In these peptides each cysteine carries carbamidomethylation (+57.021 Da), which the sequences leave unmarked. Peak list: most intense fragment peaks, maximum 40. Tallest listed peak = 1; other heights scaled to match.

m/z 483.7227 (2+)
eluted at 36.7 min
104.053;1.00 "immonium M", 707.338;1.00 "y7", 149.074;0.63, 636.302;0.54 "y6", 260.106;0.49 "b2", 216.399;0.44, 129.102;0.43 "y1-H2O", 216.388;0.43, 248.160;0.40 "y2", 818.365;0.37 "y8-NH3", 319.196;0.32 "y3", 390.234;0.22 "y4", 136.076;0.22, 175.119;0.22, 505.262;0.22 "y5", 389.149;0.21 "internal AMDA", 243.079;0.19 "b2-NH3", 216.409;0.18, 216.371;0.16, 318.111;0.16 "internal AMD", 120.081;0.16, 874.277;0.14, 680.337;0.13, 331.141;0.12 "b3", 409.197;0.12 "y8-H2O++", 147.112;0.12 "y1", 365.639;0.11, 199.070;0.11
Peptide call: MQAMDAATK (0.99)
Modified residues: none
Theoretical neutral mass: 965.4310 Da
Error: -0.2 ppm
Explained intensity: 67%
Bonds covered: 7 of 8
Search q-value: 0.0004
Stretches of unproven order: M1-Q2

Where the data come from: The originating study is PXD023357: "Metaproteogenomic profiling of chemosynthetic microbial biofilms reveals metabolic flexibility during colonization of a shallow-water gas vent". Conditions of this sample: organism: microbial mat metagenome (Epsilon- and Gammaproteobacteria); material: filamentous microbial biofilm; setting: shallow-water marine gas vent, about 3 m depth; extract: total protein, Laemmli buffer and urea, in-gel trypsin digest; method: label-free nanoLC-MS/MS, C18, Q Exactive HF, data-dependent acquisition. The sample was digested using trypsin.